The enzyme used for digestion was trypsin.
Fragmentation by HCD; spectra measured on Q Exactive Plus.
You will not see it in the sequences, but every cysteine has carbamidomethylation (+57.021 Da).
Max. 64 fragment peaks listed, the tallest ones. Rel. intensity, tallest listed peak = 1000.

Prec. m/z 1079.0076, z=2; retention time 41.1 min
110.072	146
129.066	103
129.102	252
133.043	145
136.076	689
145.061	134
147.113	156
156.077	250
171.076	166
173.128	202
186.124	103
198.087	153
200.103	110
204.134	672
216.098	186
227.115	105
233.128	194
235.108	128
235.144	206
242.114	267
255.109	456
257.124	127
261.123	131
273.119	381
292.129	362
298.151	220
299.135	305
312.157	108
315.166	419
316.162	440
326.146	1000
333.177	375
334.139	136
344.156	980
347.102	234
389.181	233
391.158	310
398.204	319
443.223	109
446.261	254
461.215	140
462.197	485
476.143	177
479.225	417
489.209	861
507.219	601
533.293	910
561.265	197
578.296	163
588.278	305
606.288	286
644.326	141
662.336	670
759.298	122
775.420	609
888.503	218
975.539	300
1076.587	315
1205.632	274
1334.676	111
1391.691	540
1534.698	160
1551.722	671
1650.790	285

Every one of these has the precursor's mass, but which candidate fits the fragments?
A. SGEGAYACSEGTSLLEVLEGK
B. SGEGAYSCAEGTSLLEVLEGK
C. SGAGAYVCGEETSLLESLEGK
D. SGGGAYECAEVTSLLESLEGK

SGAGAYVCGEETSLLESLEGK, labeled C.

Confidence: confident, 99%
Matched peaks: y1 147.113, y2 204.134, y3 333.177, y4 446.261, y5 533.293, y6 662.336, y7 775.420, y8 888.503, y9 975.539, y10 1076.587, y11 1205.632, y12 1334.676, y13 1391.691, y14 1551.722, y15 1650.790, b2 145.061, b3 216.098, b4 273.119, b5 344.156, b6 507.219, b7 606.288, y1-H2O 129.102, y2-H2O 186.124, y3-H2O 315.166, y6-H2O 644.326, y14-NH3 1534.698, b3-H2O 198.087, b4-H2O 255.109, b5-H2O 326.146, b6-H2O 489.209, b7-H2O 588.278, a5 316.162, a6 479.225, a7 578.296, int(GA) 129.066, int(AGA) 200.103, int(AY) 235.108, int(GAGA) 257.124, int(GAY) 292.129, int(CGE) 347.102, int(CGEE) 476.143, immonium C(cam) 133.043, immonium Y 136.076